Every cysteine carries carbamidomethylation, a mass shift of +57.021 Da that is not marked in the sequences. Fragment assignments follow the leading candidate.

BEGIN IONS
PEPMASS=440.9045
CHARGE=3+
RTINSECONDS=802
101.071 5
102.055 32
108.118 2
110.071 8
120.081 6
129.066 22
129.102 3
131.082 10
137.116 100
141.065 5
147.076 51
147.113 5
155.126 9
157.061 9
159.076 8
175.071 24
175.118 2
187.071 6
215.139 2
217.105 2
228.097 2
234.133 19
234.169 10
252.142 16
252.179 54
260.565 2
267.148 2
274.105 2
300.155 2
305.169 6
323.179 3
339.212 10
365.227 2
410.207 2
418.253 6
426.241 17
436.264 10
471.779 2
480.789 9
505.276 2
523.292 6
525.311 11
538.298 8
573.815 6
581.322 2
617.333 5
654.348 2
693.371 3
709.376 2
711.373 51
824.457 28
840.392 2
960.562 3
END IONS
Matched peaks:
102.055  E immonium
131.082  internal-SA-CO
137.116  y1-H2O+
141.065  internal-SA-H2O
147.076  a2+
155.126  y1+
157.061  b2-H2O+
159.076  internal-SA
175.071  b2+
187.071  internal-AD
228.097  b3-H2O+
234.169  y2-H2O+
252.142  internal-DK[Label:13C(6)15N(2)]
252.179  y2+
300.155  internal-IGE
323.179  internal-ADK[Label:13C(6)15N(2)]
339.212  y3+
365.227  internal-DK[Label:13C(6)15N(2)]I
410.207  internal-SADK[Label:13C(6)15N(2)]
426.241  y4+
436.264  internal-ADK[Label:13C(6)15N(2)]I
471.779  y9-H2O++
480.789  y9++
525.311  y5+
538.298  y10++
573.815  y11++
617.333  y12++
654.348  y6+
693.371  y7-H2O+
711.373  y7+
824.457  y8+
960.562  y9+
Sequence: SSADK[Label:13C(6)15N(2)]IGEVSSPK[Label:13C(6)15N(2)] 99%
Chemical formula: C42[13C]12H93N11[15N]4O22; Precursor mass error: +1.0 ppm; Intensity explained: 83%; Bond coverage: 12 of 12; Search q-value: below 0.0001; Protein: Replication factor C subunit 1 (RFC1, P35251); Protein positions: 302-314; Taxon: Homo sapiens; Observed mass: 1319.692 Da

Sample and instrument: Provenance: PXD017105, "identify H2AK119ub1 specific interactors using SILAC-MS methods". Species sampled: Homo sapiens. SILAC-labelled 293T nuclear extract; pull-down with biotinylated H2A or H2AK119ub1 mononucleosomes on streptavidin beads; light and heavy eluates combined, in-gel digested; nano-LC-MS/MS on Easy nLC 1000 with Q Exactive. Digestion enzyme: trypsin. Fragment spectra were generated by HCD and measured on Q Exactive.